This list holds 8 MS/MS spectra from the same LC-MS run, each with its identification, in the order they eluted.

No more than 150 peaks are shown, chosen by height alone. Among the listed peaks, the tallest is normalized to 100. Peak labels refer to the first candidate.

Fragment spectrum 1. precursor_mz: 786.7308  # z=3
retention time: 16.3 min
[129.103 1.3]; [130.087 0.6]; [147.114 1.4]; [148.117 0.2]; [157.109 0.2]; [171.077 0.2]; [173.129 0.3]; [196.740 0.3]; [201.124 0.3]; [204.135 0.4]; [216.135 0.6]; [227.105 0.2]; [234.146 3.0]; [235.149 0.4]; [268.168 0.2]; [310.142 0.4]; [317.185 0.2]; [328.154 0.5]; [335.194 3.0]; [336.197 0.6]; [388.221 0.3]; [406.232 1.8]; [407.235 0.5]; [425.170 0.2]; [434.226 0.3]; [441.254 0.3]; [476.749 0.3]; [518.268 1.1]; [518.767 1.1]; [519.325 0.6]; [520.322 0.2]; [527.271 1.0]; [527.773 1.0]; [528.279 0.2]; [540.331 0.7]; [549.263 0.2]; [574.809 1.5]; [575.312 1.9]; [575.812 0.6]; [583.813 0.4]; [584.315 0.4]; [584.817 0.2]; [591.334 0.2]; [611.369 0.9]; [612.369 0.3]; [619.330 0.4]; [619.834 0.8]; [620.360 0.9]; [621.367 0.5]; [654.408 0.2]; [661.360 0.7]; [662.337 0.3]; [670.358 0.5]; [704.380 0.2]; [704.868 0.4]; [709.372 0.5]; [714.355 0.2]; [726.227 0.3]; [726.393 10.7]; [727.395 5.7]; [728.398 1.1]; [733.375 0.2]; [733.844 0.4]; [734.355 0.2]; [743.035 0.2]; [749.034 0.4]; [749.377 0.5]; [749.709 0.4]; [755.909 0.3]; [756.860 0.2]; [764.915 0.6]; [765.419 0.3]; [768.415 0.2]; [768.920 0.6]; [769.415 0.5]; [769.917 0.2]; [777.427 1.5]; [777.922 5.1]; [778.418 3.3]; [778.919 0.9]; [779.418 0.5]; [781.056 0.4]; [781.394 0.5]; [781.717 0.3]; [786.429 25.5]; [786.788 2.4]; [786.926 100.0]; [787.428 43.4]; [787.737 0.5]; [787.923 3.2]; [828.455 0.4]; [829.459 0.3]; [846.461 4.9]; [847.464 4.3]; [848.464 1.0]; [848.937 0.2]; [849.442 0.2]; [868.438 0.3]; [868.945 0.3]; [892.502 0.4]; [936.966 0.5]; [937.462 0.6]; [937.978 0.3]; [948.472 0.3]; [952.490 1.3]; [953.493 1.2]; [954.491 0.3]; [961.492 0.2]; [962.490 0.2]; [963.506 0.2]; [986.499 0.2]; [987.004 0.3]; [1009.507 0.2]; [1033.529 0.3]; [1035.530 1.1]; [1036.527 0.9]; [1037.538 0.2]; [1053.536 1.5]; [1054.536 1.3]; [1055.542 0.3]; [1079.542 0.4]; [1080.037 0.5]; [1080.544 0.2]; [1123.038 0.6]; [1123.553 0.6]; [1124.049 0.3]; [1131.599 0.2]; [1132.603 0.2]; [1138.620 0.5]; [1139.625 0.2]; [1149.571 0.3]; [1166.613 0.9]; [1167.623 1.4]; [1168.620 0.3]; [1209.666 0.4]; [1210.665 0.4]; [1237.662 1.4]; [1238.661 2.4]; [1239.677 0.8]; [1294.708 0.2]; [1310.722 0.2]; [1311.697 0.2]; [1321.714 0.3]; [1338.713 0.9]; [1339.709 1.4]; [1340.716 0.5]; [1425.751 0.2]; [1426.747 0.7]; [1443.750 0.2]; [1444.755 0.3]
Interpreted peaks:
y1 +K	147.114
y2 +G	204.135
y4 +TE	434.226
y6 +LD	662.337
y7 +A	733.375
y9 +TN	948.472
y14²⁺	733.844
y16²⁺ +RL	868.438
y17²⁺ +H	936.966
y18²⁺ +V	986.499
y20²⁺ +GE	1079.542
y21²⁺ +S	1123.038
y21³⁺	749.034
b2 +IS	201.124
b8	892.502
b16²⁺	848.937
y1-H2O	129.103
y1-NH3	130.087
a2	173.129
precursor-NH3³⁺	781.056
y1 iso1	148.117
precursor-NH3³⁺ iso1	781.394
b16²⁺ iso1	849.442
y16²⁺ iso1	868.945
y17²⁺ iso1	937.462
y18²⁺ iso1	987.004
y20²⁺ iso1	1080.037
y20²⁺ iso2	1080.544
Rank 1: ISGEVHRLPGYSNTNALDTEGK
Reliability: very likely, 90%
Molecular formula: C100H160N30O36
Likely interfering peptide: RGNIVADPETLATSK, 2+, precursor 786.43. Ions: y2 234.146, y3 335.194, y4 406.232, b5 540.331, y6 620.360, b7 726.393, y8 846.461, b9 952.490, y9 961.492, b10 1053.536, y11 1131.599, b11 1166.613, b12 1237.662, b13 1338.713

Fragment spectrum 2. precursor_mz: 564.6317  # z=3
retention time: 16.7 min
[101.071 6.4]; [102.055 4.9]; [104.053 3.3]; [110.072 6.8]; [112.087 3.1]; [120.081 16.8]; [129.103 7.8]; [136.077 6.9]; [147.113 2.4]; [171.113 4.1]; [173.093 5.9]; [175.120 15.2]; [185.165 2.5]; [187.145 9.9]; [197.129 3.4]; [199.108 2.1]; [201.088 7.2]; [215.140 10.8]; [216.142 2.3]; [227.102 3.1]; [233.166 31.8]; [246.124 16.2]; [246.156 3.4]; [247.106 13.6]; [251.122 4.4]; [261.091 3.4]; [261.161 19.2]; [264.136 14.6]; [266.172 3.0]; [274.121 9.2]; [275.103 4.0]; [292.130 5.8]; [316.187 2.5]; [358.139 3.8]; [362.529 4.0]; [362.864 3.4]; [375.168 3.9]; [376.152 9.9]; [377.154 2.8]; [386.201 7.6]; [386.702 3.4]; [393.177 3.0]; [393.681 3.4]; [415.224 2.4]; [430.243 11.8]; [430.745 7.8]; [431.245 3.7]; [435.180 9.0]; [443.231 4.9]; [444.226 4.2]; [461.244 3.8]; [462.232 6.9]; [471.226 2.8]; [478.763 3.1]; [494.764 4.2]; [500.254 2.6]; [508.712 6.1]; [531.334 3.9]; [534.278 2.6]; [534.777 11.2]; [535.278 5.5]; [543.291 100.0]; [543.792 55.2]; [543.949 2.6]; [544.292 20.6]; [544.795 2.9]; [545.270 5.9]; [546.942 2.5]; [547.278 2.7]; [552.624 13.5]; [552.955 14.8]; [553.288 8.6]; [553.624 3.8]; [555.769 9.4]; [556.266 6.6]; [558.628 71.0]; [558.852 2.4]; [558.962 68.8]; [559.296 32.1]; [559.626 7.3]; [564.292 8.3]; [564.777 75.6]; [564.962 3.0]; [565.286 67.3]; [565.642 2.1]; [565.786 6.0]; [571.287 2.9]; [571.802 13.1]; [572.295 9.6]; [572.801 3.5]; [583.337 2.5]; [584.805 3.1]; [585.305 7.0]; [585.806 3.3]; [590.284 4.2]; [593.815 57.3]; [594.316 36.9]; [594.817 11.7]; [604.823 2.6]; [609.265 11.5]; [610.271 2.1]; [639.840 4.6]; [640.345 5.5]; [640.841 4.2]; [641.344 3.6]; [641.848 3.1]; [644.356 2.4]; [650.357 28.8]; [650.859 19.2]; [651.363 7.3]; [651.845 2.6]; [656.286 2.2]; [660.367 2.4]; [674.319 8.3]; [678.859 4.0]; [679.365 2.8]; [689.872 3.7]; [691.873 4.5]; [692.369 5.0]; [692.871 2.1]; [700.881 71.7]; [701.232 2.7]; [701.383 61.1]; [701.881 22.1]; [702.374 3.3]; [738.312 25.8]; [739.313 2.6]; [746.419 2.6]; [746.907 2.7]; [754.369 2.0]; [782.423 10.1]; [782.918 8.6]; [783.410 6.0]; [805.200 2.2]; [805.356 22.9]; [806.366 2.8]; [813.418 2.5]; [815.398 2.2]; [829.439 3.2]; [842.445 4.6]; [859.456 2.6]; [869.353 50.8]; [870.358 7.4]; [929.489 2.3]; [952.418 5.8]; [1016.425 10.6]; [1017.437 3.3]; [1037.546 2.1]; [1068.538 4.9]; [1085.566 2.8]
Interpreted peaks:
y1 +R	175.120
y4 +SLR	531.334
y4²⁺	266.172
y7²⁺ +AQE	430.243
y8²⁺ +E	494.764
y9 +P	1085.566
y9²⁺	543.291
y10²⁺ +T	593.815
y11²⁺ +L	650.357
y12²⁺ +T	700.881
b2 +QY	292.130
b3 +T	393.177
y7-NH3	842.445
y9-NH3	1068.538
y9-NH3²⁺	534.777
y10-H2O²⁺	584.805
y10-NH3²⁺	585.305
y12-H2O²⁺	691.873
y12-NH3²⁺	692.369
b2-H2O	274.121
b2-NH3	275.103
b3-H2O	375.168
b3-NH3	376.152
b5-NH3	590.284
b7-H2O	815.398
a1	101.071
a2	264.136
precursor-H2O³⁺	558.628
int TP-CO	171.113
int EA-CO	173.093
int TL-CO	187.145
int TL-H2O	197.129
int TP	199.108
int EA	201.088
int TL	215.140
int PE	227.102
int TLT	316.187
imm E	102.055
imm R-NH3	112.087
imm Y	136.077
int TL iso1	216.142
b3-NH3 iso1	377.154
y7²⁺ iso1	430.745
y7²⁺ iso2	431.245
y9-NH3²⁺ iso1	535.278
y9²⁺ iso1	543.792
y9²⁺ iso2	544.292
y9²⁺ iso3	544.795
precursor-H2O³⁺ iso1	558.962
precursor-H2O³⁺ iso2	559.296
precursor-H2O³⁺ iso3	559.626
y10-NH3²⁺ iso1	585.806
y10²⁺ iso1	594.316
y10²⁺ iso2	594.817
y11²⁺ iso1	650.859
y11²⁺ iso2	651.363
y12-NH3²⁺ iso1	692.871
y12²⁺ iso1	701.383
y12²⁺ iso2	701.881
Rank 1: QYTLTPEAQESLRR
Reliability: near certain, 99%
Molecular formula: C72H118N22O25
Likely interfering peptide: LFMEM[Oxidation]SAER, 2+, precursor 565.26. Ions: b2 261.161, y4 462.232, y5 609.265, y6 738.312, y7 869.353, y8 1016.425

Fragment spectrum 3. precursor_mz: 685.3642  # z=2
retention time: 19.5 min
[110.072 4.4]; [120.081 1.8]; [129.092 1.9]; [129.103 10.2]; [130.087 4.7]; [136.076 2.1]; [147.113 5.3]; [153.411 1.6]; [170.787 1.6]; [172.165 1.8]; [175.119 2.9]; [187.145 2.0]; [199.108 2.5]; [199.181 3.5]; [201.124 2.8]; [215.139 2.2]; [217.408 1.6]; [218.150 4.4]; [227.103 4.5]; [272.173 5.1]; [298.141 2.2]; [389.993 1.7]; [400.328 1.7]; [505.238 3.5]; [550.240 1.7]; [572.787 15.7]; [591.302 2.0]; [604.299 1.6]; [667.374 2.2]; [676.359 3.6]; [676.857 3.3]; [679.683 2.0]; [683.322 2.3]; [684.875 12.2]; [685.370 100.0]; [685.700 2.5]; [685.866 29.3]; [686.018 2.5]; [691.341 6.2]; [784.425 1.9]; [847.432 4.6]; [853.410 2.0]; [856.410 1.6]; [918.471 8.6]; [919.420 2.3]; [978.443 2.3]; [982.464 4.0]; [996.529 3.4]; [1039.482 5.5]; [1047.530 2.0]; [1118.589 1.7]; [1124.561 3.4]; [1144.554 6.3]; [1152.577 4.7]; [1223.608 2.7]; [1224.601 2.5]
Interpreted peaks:
y1 +K	147.113
y2 +A	218.150
b5	683.322
b7 +LG	853.410
b8 +E	982.464
b9 +G	1039.482
b10 +L	1152.577
b11 +A	1223.608
y1-H2O	129.103
y1-NH3	130.087
y2-NH3	201.124
y10-NH3	1118.589
precursor-H2O²⁺	676.359
imm F	120.081
imm Y	136.076
precursor-H2O²⁺ iso1	676.857
b11 iso1	1224.601
Rank 1: FSRYELGEGLAK
Reliability: near certain, 99%
Molecular formula: C62H96N16O19
Likely interfering peptide: LLPEAGVSVGESGR, 2+, precursor 685.87. Ions: y1 175.119, y5 505.238, y7 691.341, y9 847.432, y10 918.471

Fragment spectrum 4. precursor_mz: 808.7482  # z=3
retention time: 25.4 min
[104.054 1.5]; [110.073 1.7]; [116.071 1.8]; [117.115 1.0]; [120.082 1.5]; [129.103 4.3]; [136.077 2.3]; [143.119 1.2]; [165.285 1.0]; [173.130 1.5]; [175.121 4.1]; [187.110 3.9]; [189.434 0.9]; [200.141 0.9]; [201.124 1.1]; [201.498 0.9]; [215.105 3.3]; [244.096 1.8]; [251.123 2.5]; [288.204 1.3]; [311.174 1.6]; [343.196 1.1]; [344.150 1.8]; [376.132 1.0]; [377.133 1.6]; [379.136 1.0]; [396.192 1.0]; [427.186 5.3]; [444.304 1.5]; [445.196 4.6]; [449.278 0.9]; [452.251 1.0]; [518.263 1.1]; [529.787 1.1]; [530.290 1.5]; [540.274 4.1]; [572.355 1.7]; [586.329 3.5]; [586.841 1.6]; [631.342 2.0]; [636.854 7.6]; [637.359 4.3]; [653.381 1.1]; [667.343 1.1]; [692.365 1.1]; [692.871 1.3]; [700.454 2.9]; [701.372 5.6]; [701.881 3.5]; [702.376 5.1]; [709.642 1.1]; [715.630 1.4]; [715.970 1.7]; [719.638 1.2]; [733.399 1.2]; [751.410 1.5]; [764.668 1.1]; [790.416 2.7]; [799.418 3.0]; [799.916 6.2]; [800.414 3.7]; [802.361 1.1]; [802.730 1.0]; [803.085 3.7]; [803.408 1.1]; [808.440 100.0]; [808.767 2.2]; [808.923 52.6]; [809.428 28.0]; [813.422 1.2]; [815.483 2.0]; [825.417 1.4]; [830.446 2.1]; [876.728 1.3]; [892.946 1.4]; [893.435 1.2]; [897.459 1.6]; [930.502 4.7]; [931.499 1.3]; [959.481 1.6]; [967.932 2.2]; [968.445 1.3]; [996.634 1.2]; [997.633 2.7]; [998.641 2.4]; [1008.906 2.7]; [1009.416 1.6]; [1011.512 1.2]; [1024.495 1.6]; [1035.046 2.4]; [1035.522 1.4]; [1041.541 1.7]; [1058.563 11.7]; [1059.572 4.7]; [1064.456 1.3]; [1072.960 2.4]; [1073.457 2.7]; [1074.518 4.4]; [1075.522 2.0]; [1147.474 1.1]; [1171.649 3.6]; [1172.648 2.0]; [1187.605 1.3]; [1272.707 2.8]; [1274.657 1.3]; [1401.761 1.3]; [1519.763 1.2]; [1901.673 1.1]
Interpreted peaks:
y1 +R	175.121
y4 +EVD	518.263
y5 +L	631.342
y7 +QA	830.446
y8 +E	959.481
y9 +D	1074.518
y10 +I	1187.605
y15²⁺	892.946
b3 +EGG	244.096
b17²⁺	897.459
y4-NH3²⁺	251.123
y7-NH3	813.422
b5-H2O	396.192
precursor-NH3³⁺	803.085
imm M	104.054
imm H	110.073
y9 iso1	1075.522
Rank 1: EGGIGIIHKNMSIDEQALEVDR
Reliability: very likely, 90%
Molecular formula: C102H170N30O36S

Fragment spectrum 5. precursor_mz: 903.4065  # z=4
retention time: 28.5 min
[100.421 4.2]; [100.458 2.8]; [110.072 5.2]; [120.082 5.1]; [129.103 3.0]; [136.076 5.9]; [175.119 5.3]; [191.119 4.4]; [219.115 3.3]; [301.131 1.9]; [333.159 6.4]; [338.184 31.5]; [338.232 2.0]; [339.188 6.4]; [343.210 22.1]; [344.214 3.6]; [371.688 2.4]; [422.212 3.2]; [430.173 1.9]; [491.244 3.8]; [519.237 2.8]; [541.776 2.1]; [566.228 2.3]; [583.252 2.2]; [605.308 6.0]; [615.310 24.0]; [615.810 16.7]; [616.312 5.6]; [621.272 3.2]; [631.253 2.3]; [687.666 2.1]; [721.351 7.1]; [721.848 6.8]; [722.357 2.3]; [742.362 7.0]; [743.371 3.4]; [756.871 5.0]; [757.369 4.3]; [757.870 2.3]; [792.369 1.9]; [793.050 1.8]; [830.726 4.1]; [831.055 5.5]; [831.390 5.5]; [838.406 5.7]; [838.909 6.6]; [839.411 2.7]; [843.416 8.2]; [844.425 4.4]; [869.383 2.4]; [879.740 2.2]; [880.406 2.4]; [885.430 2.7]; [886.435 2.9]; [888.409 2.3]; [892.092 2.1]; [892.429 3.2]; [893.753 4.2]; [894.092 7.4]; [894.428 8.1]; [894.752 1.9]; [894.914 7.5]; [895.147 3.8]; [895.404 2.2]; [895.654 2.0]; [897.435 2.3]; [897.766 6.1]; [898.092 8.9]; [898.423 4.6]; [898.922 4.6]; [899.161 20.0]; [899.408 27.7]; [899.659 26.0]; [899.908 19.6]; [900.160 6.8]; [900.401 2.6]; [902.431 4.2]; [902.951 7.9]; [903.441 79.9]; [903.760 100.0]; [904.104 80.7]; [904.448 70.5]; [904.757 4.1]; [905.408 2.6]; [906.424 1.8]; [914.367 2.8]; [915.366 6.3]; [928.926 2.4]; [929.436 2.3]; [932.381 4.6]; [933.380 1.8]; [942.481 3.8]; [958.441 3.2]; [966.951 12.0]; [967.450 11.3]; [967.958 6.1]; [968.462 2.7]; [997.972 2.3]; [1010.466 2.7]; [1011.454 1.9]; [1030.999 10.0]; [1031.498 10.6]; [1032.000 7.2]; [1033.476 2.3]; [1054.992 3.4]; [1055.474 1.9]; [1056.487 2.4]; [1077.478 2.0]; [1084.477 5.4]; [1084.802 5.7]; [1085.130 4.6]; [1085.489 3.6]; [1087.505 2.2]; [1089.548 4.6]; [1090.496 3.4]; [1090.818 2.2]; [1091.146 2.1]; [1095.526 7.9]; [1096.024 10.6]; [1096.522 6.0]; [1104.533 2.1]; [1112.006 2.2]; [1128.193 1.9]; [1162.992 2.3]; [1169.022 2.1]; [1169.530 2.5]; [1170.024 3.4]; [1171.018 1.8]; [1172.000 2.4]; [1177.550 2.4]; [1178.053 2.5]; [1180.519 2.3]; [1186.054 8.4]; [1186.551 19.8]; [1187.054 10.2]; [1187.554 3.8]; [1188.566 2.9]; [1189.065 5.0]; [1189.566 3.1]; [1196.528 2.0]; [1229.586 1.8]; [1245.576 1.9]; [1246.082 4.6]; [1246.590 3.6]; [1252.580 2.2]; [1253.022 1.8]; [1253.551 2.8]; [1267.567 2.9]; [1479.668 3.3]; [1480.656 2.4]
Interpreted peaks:
y1 +R	175.119
y3 +PA	343.210
y5 +FD	605.308
y6 +H	742.362
y6²⁺	371.688
y7 +T	843.416
y7²⁺	422.212
y8 +V	942.481
y9 +F	1089.548
y15²⁺	885.430
y16²⁺ +S	928.926
y18²⁺ +DH	1054.992
y23³⁺	893.753
b5	583.252
b8 +YAD	932.381
b5-NH3	566.228
b8-H2O	914.367
b8-NH3	915.366
b11-NH3²⁺	621.272
b22-NH3²⁺	1253.022
precursor-NH3⁴⁺	899.161
int EHY	430.173
imm H	110.072
imm F	120.082
imm Y	136.076
y3 iso1	344.214
y6 iso1	743.371
y7 iso1	844.425
y23³⁺ iso1	894.092
y23³⁺ iso2	894.428
precursor-NH3⁴⁺ iso1	899.408
precursor-NH3⁴⁺ iso2	899.659
precursor-NH3⁴⁺ iso3	899.908
y16²⁺ iso1	929.436
b8 iso1	933.380
Rank 1: QTSEHYADPQTMIDHSSQNSTYFVTHFDPAR
Reliability: very likely, 90%
Molecular formula: C156H224N44O54S
Likely interfering peptide: AFNWEKEQYAPDFPVGYGRDYR, 3+, precursor 903.43. Ions: b2 219.115, b3 333.159, y2 338.184, b4 519.237, b8 1033.476, b12 1479.668

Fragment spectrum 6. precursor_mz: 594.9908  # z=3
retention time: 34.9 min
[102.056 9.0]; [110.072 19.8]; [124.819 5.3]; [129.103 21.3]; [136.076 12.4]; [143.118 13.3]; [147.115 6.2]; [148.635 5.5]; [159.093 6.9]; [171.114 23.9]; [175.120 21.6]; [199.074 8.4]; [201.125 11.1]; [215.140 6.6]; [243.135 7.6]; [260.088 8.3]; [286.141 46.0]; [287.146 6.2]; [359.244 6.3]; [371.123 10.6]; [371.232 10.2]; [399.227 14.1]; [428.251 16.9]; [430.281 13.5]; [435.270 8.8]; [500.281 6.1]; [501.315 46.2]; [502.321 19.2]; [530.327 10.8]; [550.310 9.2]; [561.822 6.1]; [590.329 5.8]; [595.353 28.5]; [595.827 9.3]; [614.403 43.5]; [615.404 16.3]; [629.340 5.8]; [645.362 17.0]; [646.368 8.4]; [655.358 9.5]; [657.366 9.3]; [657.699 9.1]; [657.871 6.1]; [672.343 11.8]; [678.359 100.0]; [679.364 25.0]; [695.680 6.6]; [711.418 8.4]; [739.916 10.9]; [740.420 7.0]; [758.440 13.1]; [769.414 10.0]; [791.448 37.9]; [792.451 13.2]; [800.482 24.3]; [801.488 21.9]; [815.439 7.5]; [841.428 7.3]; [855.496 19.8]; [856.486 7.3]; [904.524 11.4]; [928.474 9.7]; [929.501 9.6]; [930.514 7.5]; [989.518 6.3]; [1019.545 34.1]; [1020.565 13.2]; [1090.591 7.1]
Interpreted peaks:
y1 +R	175.120
y4 +LLE	530.327
y5 +D	645.362
y6 +L	758.440
y7 +P	855.496
y7²⁺	428.251
b5	629.340
b8 +QGN	928.474
y3-H2O	399.227
imm E	102.056
y5 iso1	646.368
Rank 1: LRLMDQGNPLDLLER
Reliability: very likely, 90%
Molecular formula: C76H131N23O24S
Likely interfering peptide: DGSEWLAAALR, 2+, precursor 594.81. Ions: b3 260.088, y3 359.244, y4 430.281, y5 501.315, y6 614.403, y7 800.482

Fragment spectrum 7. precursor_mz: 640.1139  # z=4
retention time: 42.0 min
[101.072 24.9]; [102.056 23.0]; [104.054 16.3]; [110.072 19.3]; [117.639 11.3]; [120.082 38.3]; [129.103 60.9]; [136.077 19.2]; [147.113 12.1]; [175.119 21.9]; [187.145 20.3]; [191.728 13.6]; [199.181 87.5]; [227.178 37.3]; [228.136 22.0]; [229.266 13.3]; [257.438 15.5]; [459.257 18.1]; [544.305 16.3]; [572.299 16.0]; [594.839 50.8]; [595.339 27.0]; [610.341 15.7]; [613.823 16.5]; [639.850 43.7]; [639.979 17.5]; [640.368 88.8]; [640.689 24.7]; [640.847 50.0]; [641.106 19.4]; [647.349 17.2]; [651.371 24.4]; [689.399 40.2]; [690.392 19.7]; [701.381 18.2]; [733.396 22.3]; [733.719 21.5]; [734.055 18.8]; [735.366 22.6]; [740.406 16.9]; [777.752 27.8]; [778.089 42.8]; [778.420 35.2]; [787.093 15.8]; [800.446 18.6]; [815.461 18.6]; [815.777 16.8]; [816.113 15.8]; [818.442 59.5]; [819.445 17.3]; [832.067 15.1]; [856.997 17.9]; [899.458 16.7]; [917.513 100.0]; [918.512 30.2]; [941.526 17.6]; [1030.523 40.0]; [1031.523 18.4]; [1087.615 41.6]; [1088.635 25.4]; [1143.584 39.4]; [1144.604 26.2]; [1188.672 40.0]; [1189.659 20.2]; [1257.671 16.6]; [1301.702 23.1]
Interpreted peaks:
y1 +R	175.119
y6	689.399
y7 +E	818.442
y8 +V	917.513
y8²⁺	459.257
y10 +GI	1087.615
y10²⁺	544.305
y11 +T	1188.672
y11²⁺	594.839
y12²⁺ +L	651.371
y21³⁺	777.752
y22³⁺ +L	815.461
b2 +IL	227.178
b8	941.526
b10 +MA	1143.584
b10²⁺	572.299
y15-NH3²⁺	800.446
a2	199.181
int LN	228.136
imm E	102.056
imm M	104.054
y11²⁺ iso1	595.339
y21³⁺ iso1	778.089
y21³⁺ iso2	778.420
y7 iso1	819.445
y8 iso1	918.512
Rank 1: ILNSDRLEMALLTGIVESEGIKR
Reliability: very likely, 90%
Molecular formula: C110H193N31O36S

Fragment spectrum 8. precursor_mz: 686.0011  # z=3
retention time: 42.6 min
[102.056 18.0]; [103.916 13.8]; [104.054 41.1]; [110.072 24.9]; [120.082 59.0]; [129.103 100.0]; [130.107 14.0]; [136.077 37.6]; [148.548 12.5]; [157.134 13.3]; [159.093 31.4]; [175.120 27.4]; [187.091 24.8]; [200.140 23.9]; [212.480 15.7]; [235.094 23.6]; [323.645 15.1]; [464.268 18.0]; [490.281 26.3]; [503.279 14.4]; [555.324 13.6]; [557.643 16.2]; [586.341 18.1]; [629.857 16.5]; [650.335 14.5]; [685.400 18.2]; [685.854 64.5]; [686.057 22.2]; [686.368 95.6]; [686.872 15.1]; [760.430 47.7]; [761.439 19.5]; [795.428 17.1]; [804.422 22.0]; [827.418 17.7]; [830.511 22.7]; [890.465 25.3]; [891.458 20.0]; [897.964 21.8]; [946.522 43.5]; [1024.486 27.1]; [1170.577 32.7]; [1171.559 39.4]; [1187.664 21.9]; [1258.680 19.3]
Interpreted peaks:
y1 +R	175.120
y7	760.430
y8 +W	946.522
y10 +QL	1187.664
y11 +A	1258.680
y11²⁺	629.857
y13²⁺ +WY	804.422
y13-H2O²⁺	795.428
a2	235.094
imm E	102.056
imm M	104.054
imm Y	136.077
imm W	159.093
y7 iso1	761.439
Rank 1: MMADWYAQLWAESLGKR
Reliability: very likely, 90%
Molecular formula: C93H138N24O25S2

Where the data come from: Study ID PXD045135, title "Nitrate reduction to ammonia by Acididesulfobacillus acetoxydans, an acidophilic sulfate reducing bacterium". The sample was sourced from Acididesulfobacillus acetoxydans. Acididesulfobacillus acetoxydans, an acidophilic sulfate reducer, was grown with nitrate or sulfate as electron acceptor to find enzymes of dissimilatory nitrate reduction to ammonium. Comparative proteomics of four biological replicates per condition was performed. Digestion protease: trypsin. Acquisition details: instrument Orbitrap Exploris 480, fragmentation HCD.